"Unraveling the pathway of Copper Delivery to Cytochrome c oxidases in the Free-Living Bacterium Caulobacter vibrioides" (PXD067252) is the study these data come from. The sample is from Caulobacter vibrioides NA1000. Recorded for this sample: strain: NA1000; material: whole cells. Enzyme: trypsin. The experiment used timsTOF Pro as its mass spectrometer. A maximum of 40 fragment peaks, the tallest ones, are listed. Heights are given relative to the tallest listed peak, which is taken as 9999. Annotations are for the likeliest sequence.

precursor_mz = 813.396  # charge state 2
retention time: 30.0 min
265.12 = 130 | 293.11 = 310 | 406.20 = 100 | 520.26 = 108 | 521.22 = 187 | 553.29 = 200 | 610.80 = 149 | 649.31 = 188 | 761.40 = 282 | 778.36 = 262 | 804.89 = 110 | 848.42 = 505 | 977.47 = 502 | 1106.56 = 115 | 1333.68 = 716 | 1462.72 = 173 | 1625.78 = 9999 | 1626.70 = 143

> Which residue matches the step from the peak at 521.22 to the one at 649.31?
A residue mass of 128.09, that of lysine (K), matches the observed gap of 128.09.

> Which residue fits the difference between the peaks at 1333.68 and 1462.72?
Observed 129.04, residue mass 129.04, matched to glutamate (E).

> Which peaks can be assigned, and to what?
m/z 265.12: a2
m/z 293.11: b2
m/z 406.20: b3
m/z 520.26: y4
m/z 521.22: b4
m/z 553.29: y10^2
m/z 610.80: y11^2
m/z 649.31: b5
m/z 761.40: y7
m/z 778.36: b6
m/z 804.89: parent-NH3^2
m/z 848.42: y8
m/z 977.47: y9
m/z 1333.68: y12
m/z 1462.72: y13
m/z 1625.78: parent

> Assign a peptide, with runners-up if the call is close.
- YEIDKESGALMVDR - 0.99

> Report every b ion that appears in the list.
b2, b3, b4, b5 and b6.

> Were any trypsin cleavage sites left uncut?
Count: 1. Location: after K5.

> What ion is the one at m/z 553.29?
The peak at m/z 553.29 is assigned to y10^2, which represents the last 10 residues (KESGALMVDR), charge 2+.